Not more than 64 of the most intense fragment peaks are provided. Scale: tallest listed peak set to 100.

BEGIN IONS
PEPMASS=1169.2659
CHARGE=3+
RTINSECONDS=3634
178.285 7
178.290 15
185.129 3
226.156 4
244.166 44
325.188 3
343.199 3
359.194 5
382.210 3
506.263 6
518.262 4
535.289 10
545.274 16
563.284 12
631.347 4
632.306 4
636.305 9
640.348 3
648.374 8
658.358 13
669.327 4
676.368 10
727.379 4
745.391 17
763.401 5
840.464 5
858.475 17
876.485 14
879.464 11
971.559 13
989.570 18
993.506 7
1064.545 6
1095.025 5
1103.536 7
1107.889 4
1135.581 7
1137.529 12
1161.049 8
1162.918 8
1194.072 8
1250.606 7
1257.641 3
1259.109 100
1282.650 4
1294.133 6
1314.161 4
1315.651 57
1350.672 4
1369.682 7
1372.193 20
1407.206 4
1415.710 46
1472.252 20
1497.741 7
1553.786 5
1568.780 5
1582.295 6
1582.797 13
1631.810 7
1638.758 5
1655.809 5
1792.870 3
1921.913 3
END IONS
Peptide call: LAGTGYLSILPVDQGVEHSAGASFAANPLYFDPK
Estimated probability: 99%
PTMs: none
Chemical formula: C161H241N39O49
Calculated monoisotopic mass: 3504.7565 Da
Precursor error: +5.5 ppm
Share of listed intensity explained: 87%
Bond coverage: 25 of 33
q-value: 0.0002
Explained peaks: [(244.166, "y2"), (359.194, "y3"), (506.263, "y4"), (669.327, "y5"), (879.464, "y7"), (993.506, "y8"), (1064.545, "y9"), (1135.581, "y10"), (1282.650, "y11"), (1369.682, "y12"), (1497.741, "y14"), (1568.780, "y15"), (1655.809, "y16"), (1792.870, "y17"), (1921.913, "y18"), (1103.536, "y21++"), (1161.049, "y22++"), (1259.109, "y24++"), (1315.651, "y25++"), (1372.193, "y26++"), (1415.710, "y27++"), (1472.252, "y28++"), (1553.786, "y29++"), (1582.295, "y30++"), (1107.889, "y32+++"), (185.129, "b2"), (343.199, "b4"), (563.284, "b6"), (676.368, "b7"), (763.401, "b8"), (876.485, "b9"), (989.570, "b10"), (1314.161, "b27++"), (1631.810, "b32++"), (226.156, "y2-H2O"), (1095.025, "y21-NH3++"), (1250.606, "y24-NH3++"), (1407.206, "y27-NH3++"), (325.188, "b4-H2O"), (382.210, "b5-H2O"), (545.274, "b6-H2O"), (658.358, "b7-H2O"), (745.391, "b8-H2O"), (858.475, "b9-H2O"), (971.559, "b10-H2O"), (535.289, "a6"), (648.374, "a7"), (636.305, "internal PLYFD"), (1582.797, "y30++ isotope")]

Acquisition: Sample source (organism): Escherichia coli. Sample conditions: fraction: peptide SEC fraction 6. enzyme=trypsin. Spectra from Orbitrap Fusion Lumos, fragmentation method HCD.